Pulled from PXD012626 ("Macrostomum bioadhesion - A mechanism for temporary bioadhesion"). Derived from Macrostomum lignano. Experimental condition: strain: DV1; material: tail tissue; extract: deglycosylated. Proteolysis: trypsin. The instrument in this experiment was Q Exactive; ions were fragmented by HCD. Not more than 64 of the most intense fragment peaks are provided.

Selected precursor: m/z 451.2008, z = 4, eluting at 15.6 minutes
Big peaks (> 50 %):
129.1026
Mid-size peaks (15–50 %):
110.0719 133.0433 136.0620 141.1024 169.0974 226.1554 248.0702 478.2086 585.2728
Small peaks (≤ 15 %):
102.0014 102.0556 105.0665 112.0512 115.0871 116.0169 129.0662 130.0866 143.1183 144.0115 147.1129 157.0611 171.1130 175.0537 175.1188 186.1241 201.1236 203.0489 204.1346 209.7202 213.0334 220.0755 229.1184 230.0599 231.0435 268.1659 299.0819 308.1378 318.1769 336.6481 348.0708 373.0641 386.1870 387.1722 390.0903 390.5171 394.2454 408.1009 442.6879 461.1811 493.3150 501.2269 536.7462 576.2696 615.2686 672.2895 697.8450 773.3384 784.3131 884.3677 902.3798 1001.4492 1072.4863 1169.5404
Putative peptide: C[+57.0215]SC[+57.0215]PKPAVETGHC[+57.0215]NGK
Posterior probability: 99%
Molecular formula: C71H116N24O25S3
Monoisotopic mass: 1800.7706 Da
Mass error: +2.0 ppm
Share of listed intensity explained: 82%
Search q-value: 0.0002
Explained peaks: 129.10 [y1-H2O], 133.04 [a1], 226.16 [internal-PK], 169.10 [internal-PA], 110.07 [immonium H], 585.27 [y11++], 141.10 [internal-PA-CO], 248.07 [b2], 478.21 [y4], 773.34 [y7], 408.10 [b3], 672.29 [y6], 390.09 [b3-H2O], 220.08 [a2], 902.38 [y8], 308.14 [y5++], 387.17 [y7++], 143.12 [internal-AV-CO], 268.17 [internal-PAV], 442.69 [y8-H2O++], 615.27 [y5], 102.06 [immonium E], 130.09 [y1-NH3], 147.11 [y1], 536.75 [y10++], 390.52 [y11+++], 501.23 [y9++], 1001.45 [y9], 204.13 [y2], 336.65 [y6++], 201.12 [internal-VE-CO], 394.25 [internal-PKPA], 318.18 [y3], 230.06 [b2-H2O], 884.37 [y8-H2O], 171.11 [internal-AV], 461.18 [y4-NH3], 1072.49 [y10], 1169.54 [y11], 229.12 [internal-VE], 186.12 [y2-H2O], 697.85 [y13++], 784.31 [b7-NH3], 576.27 [y11-H2O++], 386.19 [internal-C[+57.0215]PK], 493.32 [internal-PKPAV]